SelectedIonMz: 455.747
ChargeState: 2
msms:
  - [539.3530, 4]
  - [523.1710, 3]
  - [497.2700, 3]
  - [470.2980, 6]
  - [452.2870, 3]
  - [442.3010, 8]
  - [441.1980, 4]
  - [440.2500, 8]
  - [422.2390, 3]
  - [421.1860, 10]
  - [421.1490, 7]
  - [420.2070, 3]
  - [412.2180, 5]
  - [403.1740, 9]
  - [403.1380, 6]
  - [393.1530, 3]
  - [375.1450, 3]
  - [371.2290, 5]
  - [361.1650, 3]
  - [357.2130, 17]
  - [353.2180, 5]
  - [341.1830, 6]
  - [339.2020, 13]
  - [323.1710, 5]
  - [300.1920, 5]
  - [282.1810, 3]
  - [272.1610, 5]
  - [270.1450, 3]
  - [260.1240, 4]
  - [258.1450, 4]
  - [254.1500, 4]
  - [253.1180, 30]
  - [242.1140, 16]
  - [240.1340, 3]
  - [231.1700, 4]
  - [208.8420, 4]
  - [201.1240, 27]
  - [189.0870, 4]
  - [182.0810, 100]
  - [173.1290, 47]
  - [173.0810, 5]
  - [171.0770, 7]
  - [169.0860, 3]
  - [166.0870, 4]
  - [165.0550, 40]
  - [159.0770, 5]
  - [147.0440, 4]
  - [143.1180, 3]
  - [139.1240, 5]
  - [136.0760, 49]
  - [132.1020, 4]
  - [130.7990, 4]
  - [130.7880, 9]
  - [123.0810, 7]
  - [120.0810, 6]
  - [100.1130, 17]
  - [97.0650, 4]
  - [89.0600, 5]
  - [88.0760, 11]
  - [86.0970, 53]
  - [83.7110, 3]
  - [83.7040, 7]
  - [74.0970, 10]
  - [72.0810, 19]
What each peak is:
182.0810 y_1
86.0970 immonium L/I
136.0760 immonium Y
173.1290 a_2
253.1180 y_2
201.1240 b_2
72.0810 immonium V
357.2130 b_4
242.1140 internal TSA-18
339.2020 b_4-18
442.3010 a_5
171.0770 internal TS-18
470.2980 b_5
300.1920 b_3
159.0770 internal SA
371.2290 internal VGIT
272.1610 internal GIT
441.1980 y_4
254.1500 internal GIT-18
189.0870 internal TS
260.1240 internal TSA
452.2870 b_5-18
282.1810 b_3-18
Interpretation: SLVGITSAY
Estimated confidence: secure, 99%
Calculated monoisotopic mass: 909.4807 Da
Explained intensity: 63%
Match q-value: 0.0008
From protein: Protein phosphatase 1 regulatory subunit 12A (PPP1R12A, O14974)
Species: Homo sapiens
Precursor neutral mass: 909.479 Da
Residues the ladder does not order: S1-L2, T6-S7

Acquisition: Source organism: Homo sapiens. Experimental condition: material: leukemic blasts; clinical group: acute myeloid leukemia; extract: MHC class I peptides. These peptides were analyzed without prior protease digestion. Instrument used: Q Exactive HF.